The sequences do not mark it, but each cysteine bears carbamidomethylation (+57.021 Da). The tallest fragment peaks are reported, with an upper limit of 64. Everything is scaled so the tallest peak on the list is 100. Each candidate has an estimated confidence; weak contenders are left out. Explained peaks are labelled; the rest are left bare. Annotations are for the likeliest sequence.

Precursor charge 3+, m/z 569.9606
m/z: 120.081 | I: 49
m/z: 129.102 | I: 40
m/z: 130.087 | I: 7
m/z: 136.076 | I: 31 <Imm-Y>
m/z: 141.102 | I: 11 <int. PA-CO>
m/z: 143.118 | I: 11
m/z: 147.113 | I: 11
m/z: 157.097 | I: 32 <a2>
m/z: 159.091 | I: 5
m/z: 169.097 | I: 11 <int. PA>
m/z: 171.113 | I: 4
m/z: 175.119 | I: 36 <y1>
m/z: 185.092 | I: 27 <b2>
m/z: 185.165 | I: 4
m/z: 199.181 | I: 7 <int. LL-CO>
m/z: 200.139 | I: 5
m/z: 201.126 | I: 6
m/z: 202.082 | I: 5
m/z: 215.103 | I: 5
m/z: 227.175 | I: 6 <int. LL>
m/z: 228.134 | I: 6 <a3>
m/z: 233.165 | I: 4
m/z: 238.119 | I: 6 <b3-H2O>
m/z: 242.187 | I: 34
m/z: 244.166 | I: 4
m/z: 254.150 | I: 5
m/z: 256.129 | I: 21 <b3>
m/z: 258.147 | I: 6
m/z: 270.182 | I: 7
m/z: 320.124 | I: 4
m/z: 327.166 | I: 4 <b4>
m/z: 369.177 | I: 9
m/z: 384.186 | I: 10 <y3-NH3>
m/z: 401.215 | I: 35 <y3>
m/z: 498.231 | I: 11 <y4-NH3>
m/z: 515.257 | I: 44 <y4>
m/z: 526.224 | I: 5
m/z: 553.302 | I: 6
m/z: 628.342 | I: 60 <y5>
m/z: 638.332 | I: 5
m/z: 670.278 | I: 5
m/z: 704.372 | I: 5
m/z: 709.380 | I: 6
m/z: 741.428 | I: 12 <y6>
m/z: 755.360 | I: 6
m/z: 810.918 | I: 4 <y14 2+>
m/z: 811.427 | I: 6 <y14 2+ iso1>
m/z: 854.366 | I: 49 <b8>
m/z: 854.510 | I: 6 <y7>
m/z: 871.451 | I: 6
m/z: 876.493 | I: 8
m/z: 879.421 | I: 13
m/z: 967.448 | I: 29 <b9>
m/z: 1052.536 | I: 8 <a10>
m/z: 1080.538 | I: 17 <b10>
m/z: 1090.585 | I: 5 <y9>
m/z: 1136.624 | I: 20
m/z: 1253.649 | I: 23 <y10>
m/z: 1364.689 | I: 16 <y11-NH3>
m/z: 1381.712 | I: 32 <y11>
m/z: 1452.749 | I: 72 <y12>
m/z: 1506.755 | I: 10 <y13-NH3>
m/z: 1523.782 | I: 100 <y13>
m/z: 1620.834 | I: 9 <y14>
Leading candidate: SPAAQYVDLLLNPER + a sodium ion in place of a proton (+21.982 Da) (site open) (probable, 90%)
From protein: ERO1-like protein beta (Ero1b, Q8R2E9)
Protein positions: 172-186
Precursor neutral mass: 1706.860 Da

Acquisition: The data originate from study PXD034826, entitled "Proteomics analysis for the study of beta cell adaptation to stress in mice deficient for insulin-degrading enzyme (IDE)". The sample originates from Mus musculus. Recorded for this sample: strain: NOD; material: pancreatic islets. Cleaved with trypsin. Measurements were performed with timsTOF as the instrument. Where isotope peaks gave a fragment's charge, it was converted to its singly charged m/z.